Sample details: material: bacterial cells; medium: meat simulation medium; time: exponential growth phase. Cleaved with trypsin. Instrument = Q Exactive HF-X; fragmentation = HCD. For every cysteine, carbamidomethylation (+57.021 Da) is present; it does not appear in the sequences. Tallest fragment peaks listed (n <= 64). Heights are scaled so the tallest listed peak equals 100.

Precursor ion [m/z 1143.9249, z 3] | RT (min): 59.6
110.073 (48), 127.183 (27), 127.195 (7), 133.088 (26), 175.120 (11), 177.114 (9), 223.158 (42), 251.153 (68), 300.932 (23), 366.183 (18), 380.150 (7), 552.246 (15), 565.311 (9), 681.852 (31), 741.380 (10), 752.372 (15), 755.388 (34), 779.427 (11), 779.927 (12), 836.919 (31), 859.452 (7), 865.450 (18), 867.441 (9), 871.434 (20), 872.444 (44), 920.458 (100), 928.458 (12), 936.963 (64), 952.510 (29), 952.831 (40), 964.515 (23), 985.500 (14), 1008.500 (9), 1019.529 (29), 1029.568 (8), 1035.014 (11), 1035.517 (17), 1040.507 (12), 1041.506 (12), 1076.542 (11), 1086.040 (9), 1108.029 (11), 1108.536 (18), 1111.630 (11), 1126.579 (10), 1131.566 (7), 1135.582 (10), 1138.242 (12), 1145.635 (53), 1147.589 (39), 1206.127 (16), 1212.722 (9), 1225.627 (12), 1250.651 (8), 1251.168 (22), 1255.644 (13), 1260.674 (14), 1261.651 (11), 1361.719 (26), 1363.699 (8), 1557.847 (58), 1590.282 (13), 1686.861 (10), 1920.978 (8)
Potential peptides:
#1 HLN[+0.9840]GETVLVFNHFYAEPVTIQVPEEYLNR | 0.98
Chemical formula: C158H233N39O47
Calculated monoisotopic mass: 3428.7041 Da
Precursor error: +14.2 ppm
Intensity explained: 66%
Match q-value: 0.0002
Taxon: Carnobacterium maltaromaticum
Neutral mass: 3428.753 Da
Order taken from the database: H1-L2, G4-E5, T6-V7, F10-N11, P23-E25, Y26-N28
Annotated peaks: [(110.073, "imm. H"), (175.120, "y(1)+"), (223.158, "a(2)+"), (251.153, "b(2)+"), (366.183, "b(3)+"), (552.246, "b(5)+"), (565.311, "y(4)+"), (681.852, "b(12)++"), (752.372, "b(7)+"), (755.388, "b(13)++"), (779.427, "y(13)++"), (779.927, "y(13)++ 13C"), (836.919, "b(14)++"), (865.450, "b(8)+"), (872.444, "b(15)++"), (920.458, "y(7)+"), (928.458, "b(16)-NH3++"), (936.963, "b(16)++"), (964.515, "b(9)+"), (985.500, "b(17)++"), (1019.529, "y(8)+"), (1035.014, "b(18)++"), (1035.517, "b(18)++ 13C"), (1076.542, "b(19)-H2O++"), (1138.242, "precursor-NH3+++"), (1147.589, "y(9)+"), (1206.127, "b(21)++"), (1225.627, "b(11)+"), (1255.644, "b(22)++"), (1260.674, "y(10)+"), (1361.719, "y(11)+"), (1557.847, "y(13)+"), (1590.282, "y(27)++"), (1920.978, "y(16)+")]